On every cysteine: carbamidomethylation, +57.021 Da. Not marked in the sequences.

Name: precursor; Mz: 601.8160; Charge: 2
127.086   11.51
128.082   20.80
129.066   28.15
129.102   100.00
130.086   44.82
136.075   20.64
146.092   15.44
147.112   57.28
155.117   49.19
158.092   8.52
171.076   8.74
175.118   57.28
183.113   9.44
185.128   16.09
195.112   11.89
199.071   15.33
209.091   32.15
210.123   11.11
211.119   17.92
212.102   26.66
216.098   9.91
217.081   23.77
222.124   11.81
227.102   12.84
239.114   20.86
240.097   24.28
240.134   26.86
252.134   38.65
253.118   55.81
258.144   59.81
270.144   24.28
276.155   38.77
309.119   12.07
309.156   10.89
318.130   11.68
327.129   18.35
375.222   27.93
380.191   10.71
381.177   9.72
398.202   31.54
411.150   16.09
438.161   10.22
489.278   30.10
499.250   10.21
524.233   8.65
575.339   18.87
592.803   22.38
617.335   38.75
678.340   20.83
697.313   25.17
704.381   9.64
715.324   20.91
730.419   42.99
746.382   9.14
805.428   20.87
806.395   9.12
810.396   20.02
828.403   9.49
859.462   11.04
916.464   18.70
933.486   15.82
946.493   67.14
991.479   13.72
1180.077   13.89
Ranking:
* [+26.0157]-DKQTESLVEK, 0.90
Modified residues: an acetaldehyde adduct on the N-terminus
Monoisotopic mass: 1201.6190 Da
Backbone bonds with an ion: 8 of 9
Source protein: Condensin complex subunit 1 (NCAPD2, Q15021)
Position in protein: 1200-1209
Species: Homo sapiens
Order not fixed by the main ion series: D1-K2
Assigned peaks: y1-H2O+ at 129.10, y2-H2O+ at 258.14, y1+ at 147.11, b2-NH3+ at 253.12, y1-NH3+ at 130.09, y2+ at 276.16, b2-H2O+ at 252.13, b3+ at 398.20, y3+ at 375.22, b6-H2O+ at 697.31, b2+ at 270.14, b6+ at 715.32, y7+ at 805.43, b7-H2O+ at 810.40, y5+ at 575.34, y8-NH3+ at 916.46, y8+ at 933.49, int. TES at 318.13, b3-H2O+ at 380.19, b4+ at 499.25, b3-NH3+ at 381.18, y6+ at 704.38, b7+ at 828.40

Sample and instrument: Sample: Homo sapiens. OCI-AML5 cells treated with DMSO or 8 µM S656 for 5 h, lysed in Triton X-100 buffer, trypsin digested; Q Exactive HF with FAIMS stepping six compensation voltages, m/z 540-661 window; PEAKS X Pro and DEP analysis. Sample details: strain: OCI-AML5; material: cells. Proteolysis: trypsin. Fragmentation was carried out by HCD, with Q Exactive HF as the instrument.